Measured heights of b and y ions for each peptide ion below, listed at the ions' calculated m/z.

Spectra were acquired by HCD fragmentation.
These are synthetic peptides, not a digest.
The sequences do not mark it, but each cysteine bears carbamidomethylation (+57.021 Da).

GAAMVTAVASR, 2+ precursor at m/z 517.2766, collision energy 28
129.0659; 8 <b2>
175.1190; 2 <y1>
200.1030; 35 <b3>
262.1510; 5 <y2>
302.6743; 1 <y6++>
331.1435; 20 <b4>
333.1881; 10 <y3>
352.2085; 2 <y7++>
417.7287; 2 <y8++>
430.2119; 11 <b5>
432.2565; 16 <y4>
453.2473; 1 <y9++>
488.7658; 1 <y10++>
503.2936; 24 <y5>
531.2595; 3 <b6>
602.2966; 2 <b7>
604.3413; 100 <y6>
701.3651; 1 <b8>
703.4097; 57 <y7>
772.4022; 1 <b9>
834.4502; 15 <y8>
859.4342; 1 <b10>
905.4873; 5 <y9>

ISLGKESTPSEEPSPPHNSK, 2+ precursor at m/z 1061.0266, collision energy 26
348.1878; 11 <y3>
499.3239; 13 <b5>
582.2994; 9 <y5>
628.3665; 34 <b6>
679.3522; 90 <y6>
715.3985; 25 <b7>
816.4462; 100 <b8>
863.4370; 85 <y8>
904.4265; 14 <y17++>
944.4578; 24 <b18++>
960.9685; 35 <y18++>
992.4796; 26 <y9>
1004.4846; 12 <y19++>
1129.5735; 22 <b11>
1258.6161; 31 <b12>
1305.6069; 88 <y12>
1442.7009; 14 <b14>
1493.6866; 22 <y14>

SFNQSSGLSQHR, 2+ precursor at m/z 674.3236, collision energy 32
175.1190; 23 <y1>
235.1077; 28 <b2>
312.1779; 19 <y2>
349.1506; 12 <b3>
440.2365; 9 <y3>
477.2092; 3 <b4>
527.2685; 48 <y4>
557.2734; 16 <y10++>
640.3525; 9 <y5>
697.3740; 45 <y6>
784.4060; 65 <y7>
871.4380; 100 <y8>
999.4966; 28 <y9>
1113.5396; 28 <y10>

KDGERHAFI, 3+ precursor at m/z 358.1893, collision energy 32
132.1019; 100 <y1>
244.1292; 16 <b2>
279.1703; 21 <y2>
362.1803; 68 <b6++>
397.6988; 86 <b7++>
586.2944; 21 <b5>
723.3533; 22 <b6>

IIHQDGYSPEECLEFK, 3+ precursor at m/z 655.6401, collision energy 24
147.1128; 8 <y1>
227.1754; 4 <b2>
294.1812; 10 <y2>
414.2060; 4 <b7++>
457.7220; 8 <b8++>
506.2484; 3 <b9++>
526.2419; 100 <y8++>
536.3079; 3 <y4>
569.7579; 15 <y9++>
664.3413; 5 <b6>
696.3385; 8 <y5>
801.3430; 3 <y13++>
825.3811; 17 <y6>
827.4046; 18 <b7>
914.4366; 35 <b8>
954.4237; 7 <y7>
1051.4764; 40 <y8>
1138.5085; 3 <y9>

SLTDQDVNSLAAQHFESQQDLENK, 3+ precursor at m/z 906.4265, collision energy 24
147.1128; 3 <y1>
201.1234; 79 <b2>
261.1557; 14 <y2>
302.1711; 32 <b3>
390.1983; 7 <y3>
417.1980; 15 <b4>
503.2824; 12 <y4>
545.2566; 10 <b5>
618.3093; 6 <y5>
660.2835; 14 <b6>
687.8179; 9 <y11++>
740.8550; 1 <b14++>
746.3679; 4 <y6>
751.8472; 6 <y12++>
759.3519; 7 <b7>
787.3657; 28 <y13++>
814.3892; 1 <b15++>
822.8843; 39 <y14++>
873.3948; 4 <b8>
874.4265; 3 <y7>
878.9105; 1 <b16++>
879.4263; 19 <y15++>
922.4265; 1 <b17++>
922.9423; 35 <y16++>
960.4269; 3 <b9>
961.4585; 12 <y8>
979.9637; 100 <y17++>
1029.4979; 52 <y18++>
1073.5110; 2 <b10>
1087.0115; 87 <y19++>
1090.5011; 8 <y9>
1107.9985; 2 <b20++>
1144.5481; 3 <b11>
1151.0408; 42 <y20++>
1164.5405; 1 <b21++>
1208.5542; 61 <y21++>
1237.5696; 10 <y10>
1259.0780; 94 <y22++>
1374.6284; 7 <y11>
1502.6870; 3 <y12>
1573.7241; 4 <y13>
1644.7612; 2 <y14>
1757.8453; 1 <y15>

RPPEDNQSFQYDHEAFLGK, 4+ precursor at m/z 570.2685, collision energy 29
147.1128; 55 <y1>
204.1343; 41 <y2>
240.6319; 3 <b4++>
254.1611; 51 <b2>
298.1454; 5 <b5++>
317.2183; 16 <y3>
351.2139; 4 <b3>
355.1668; 29 <b6++>
401.2163; 17 <y7++>
419.1961; 19 <b7++>
452.2191; 8 <y11+++>
458.7298; 10 <y8++>
462.7121; 13 <b8++>
464.2867; 10 <y4>
480.2565; 57 <b4>
535.3239; 17 <y5>
540.2615; 37 <y9++>
595.2834; 86 <b5>
604.2908; 40 <y10++>
664.3665; 21 <y6>
677.8250; 78 <y11++>
692.3133; 6 <b17+++>
709.3264; 38 <b6>
721.3409; 100 <y12++>
801.4254; 11 <y7>
916.4523; 10 <y8>
1079.5156; 14 <y9>

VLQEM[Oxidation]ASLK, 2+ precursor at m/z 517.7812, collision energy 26
147.1128; 5 <y1>
213.1598; 37 <b2>
260.1969; 3 <y2>
283.1544; 1 <y5++>
341.2183; 7 <b3>
347.2289; 6 <y3>
411.7049; 27 <y7++>
418.2660; 5 <y4>
468.2469; 32 <y8++>
470.2609; 2 <b4>
565.3014; 8 <y5>
617.2963; 1 <b5>
688.3334; 1 <b6>
694.3440; 38 <y6>
822.4026; 100 <y7>
888.4495; 1 <b8>
935.4866; 14 <y8>

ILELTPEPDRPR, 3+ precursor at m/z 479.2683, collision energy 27
175.1190; 1 <y1>
214.6400; 1 <y3++>
227.1754; 12 <b2>
272.1717; 1 <y2>
320.6799; 3 <y5++>
356.2180; 4 <b3>
385.2012; 1 <y6++>
428.2728; 5 <y3>
433.7276; 14 <y7++>
469.3021; 1 <b4>
484.2514; 13 <y8++>
540.7935; 24 <y9++>
605.3148; 100 <y10++>
640.3525; 3 <y5>
661.8568; 36 <y11++>
769.3951; 1 <y6>
866.4479; 2 <y7>
967.4955; 1 <y8>

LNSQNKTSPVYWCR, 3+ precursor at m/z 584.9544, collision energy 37
175.1190; 21 <y1>
228.1343; 23 <b2>
261.1181; 1 <y3++>
315.1663; 7 <b3>
335.1496; 18 <y2>
342.6497; 3 <y4++>
440.7104; 6 <y6++>
443.2249; 1 <b4>
521.2289; 48 <y3>
557.2678; 3 <b5>
598.7977; 2 <y9++>
655.8192; 1 <y10++>
684.2922; 100 <y4>
763.3644; 3 <y12++>
783.3607; 26 <y5>
786.4105; 2 <b7>
820.3859; 5 <y13++>
873.4424; 6 <b8>
880.4134; 52 <y6>
967.4454; 28 <y7>
1068.4932; 29 <y8>
1196.5881; 5 <y9>
1310.6310; 5 <y10>

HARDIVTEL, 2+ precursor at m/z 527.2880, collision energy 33
132.1019; 56 <y1>
209.1033; 9 <b2>
240.6193; 52 <b4++>
261.1445; 10 <y2>
297.1613; 41 <b5++>
346.6956; 74 <b6++>
362.1922; 8 <y3>
397.2194; 56 <b7++>
461.7407; 51 <b8++>
480.2314; 32 <b4>
593.3154; 58 <b5>
692.3839; 100 <b6>
793.4315; 37 <b7>
845.4727; 8 <y7>
916.5098; 22 <y8>
922.4741; 49 <b8>